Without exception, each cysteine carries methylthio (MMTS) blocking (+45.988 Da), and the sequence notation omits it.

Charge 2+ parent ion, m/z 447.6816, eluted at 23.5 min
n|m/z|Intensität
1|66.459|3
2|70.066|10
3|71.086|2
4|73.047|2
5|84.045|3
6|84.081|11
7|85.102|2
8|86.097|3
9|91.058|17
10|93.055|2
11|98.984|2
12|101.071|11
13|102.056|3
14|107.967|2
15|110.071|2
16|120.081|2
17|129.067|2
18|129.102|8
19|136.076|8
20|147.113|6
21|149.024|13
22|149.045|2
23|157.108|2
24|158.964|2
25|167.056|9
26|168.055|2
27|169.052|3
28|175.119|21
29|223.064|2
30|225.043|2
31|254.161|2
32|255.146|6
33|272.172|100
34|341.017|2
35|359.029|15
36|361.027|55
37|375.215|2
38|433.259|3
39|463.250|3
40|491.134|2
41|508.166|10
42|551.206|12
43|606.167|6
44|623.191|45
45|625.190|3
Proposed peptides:
1. RCSDDPR, probability 95%
Modified residues: only the fixed ones
Formula: C32H55N13O13S2
Calculated monoisotopic mass: 893.3484 Da
Matched intensity: 48%
Bonds covered: 3 of 6
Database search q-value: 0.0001
Measured neutral mass: 893.349 Da
Peaks accounted for: immonium P 70.066, y1-H2O 157.108, y1 175.119, y2-H2O 254.161, y2-NH3 255.146, y2 272.172, b4-NH3 491.134, b4 508.166, b5-NH3 606.167, b5 623.191

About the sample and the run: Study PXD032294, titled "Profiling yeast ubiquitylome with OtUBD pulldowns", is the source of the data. The sample comes from Saccharomyces cerevisiae. Digestion enzyme: trypsin. The mass spectrometer used for acquisition was Q Exactive.